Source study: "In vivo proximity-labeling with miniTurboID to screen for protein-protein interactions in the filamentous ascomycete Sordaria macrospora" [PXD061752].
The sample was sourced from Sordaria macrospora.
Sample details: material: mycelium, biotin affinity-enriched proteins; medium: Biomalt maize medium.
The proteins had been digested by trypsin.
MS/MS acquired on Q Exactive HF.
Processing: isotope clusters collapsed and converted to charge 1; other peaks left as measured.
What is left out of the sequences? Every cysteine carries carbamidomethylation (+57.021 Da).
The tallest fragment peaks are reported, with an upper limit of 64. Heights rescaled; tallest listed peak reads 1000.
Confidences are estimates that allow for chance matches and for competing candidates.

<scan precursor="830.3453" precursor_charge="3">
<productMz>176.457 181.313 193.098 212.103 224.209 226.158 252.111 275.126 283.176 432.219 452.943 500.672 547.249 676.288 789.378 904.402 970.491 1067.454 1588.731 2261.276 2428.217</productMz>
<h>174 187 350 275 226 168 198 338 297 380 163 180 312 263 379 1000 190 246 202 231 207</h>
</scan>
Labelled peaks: 432.219 (y4), 547.249 (y5 +D), 676.288 (y6 +E), 789.378 (y7 +L), 904.402 (y8 +D), 1067.454 (y9 +Y), 212.103 (b3 +GPG), 252.111 (int HN), 275.126 (int HH)
Proposed sequence: GPGVHHNFDDSDSGYDLEDNGNK (probable)
Modifications: none
Chemical formula: C103H145N31O42
Theoretical neutral mass: 2488.0163 Da
Error: -0.9 ppm
Matched intensity: 57%
Species: Sordaria macrospora
Precursor neutral mass: 2488.014 Da